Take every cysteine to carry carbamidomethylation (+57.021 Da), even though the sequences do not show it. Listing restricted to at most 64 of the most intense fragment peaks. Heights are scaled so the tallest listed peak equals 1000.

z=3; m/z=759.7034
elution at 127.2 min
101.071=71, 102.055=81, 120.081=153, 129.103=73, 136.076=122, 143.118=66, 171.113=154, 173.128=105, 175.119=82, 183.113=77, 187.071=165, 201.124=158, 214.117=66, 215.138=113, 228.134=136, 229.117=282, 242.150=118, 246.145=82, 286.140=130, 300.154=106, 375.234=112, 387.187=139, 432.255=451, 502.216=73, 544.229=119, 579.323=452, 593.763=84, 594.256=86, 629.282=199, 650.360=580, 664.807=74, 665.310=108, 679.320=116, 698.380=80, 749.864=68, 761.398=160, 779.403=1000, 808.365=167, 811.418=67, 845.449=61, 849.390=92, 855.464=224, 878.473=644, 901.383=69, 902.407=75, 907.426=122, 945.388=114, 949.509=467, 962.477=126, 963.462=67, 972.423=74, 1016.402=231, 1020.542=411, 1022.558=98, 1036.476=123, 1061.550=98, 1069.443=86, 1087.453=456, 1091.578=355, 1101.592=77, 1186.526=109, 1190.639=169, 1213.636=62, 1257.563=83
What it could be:
1. ADVTDGEEGAAAVAAAVEAFGSLR (0.99)
Modified residues: none
Precursor error: -1.6 ppm
Share of listed intensity explained: 69%
Order not shown by the fragments: A1-D2, G6-A10, S22-L23
Matched peaks: 779.403 [y7] | 878.473 [y8] | 650.360 [y6] | 949.509 [y9] | 1087.453 [b12] | 579.323 [y5] | 432.255 [y4] | 1020.542 [y10] | 1091.578 [y11] | 229.117 [int(VE)] | 1190.639 [y12] | 187.071 [b2] | 761.398 [y7-H2O] | 201.124 [int(VT)] | 171.113 [int(AV)] | 120.081 [imm F] | 387.187 [b4] | 286.140 [b3] | 242.150 [int(AAV)] | 945.388 [b10] | 375.234 [y3] | 1186.526 [b13] | 300.154 [int(AVE)] | 173.128 [int(VT-CO)] | 1069.443 [b12-H2O] | 1257.563 [b14] | 175.119 [y1] | 102.055 [imm E] | 183.113 [int(VT-H2O)] | 502.216 [b5] | 214.117 [int(AAA)] | 143.118 [int(AV-CO)]

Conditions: Digestion: trypsin. Note that the data were acquired on Orbitrap Exploris 480 with HCD fragmentation.